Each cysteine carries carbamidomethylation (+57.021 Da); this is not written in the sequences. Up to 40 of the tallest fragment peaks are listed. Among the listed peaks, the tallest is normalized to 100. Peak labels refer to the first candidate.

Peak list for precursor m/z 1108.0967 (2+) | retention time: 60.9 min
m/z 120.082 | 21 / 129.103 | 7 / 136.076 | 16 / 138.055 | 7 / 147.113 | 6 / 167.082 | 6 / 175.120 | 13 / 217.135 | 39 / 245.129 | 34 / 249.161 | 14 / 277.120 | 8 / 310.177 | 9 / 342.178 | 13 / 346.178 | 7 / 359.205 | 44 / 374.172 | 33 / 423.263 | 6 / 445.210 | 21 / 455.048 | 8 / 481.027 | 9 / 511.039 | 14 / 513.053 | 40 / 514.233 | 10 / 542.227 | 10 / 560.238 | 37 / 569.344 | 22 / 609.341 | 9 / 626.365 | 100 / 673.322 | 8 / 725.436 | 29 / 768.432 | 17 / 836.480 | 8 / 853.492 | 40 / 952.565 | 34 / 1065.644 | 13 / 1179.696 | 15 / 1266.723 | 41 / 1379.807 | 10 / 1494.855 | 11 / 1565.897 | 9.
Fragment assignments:
| m/z | ion |
|---|---|
| 175.120 | y1 +R |
| 359.205 | y3 +PS |
| 569.344 | y5 +PL |
| 626.365 | y6 +G |
| 725.436 | y7 +V |
| 853.492 | y8 +Q |
| 952.565 | y9 +V |
| 1065.644 | y10 +L |
| 1179.696 | y11 +N |
| 1266.723 | y12 +S |
| 1379.807 | y13 +I |
| 342.178 | y3-NH3 |
| 609.341 | y6-NH3 |
| 249.161 | a2 |
| 217.135 | int(PF-CO) |
| 245.129 | int(PF) |
| 277.120 | int(FE) |
| 374.172 | int(PFE) |
| 445.210 | int(PFEA) |
| 560.238 | int(PFEAD) |
| 673.322 | int(PFEADI) |
| 120.082 | imm(F) |
| 136.076 | imm(Y) |
Peptide call: YLPFEADISNLVQVGPLPSR (99%)
Modified residues: none
Theoretical neutral mass: 2214.1685 Da
Precursor error: +4.7 ppm
Explained intensity: 77%
Protein's organism: Homo sapiens
Order not fixed by the main ion series: Y1-D7, P16-L17, P18-S19

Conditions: The biological source of the sample is Homo sapiens. Fragmentation was carried out by HCD.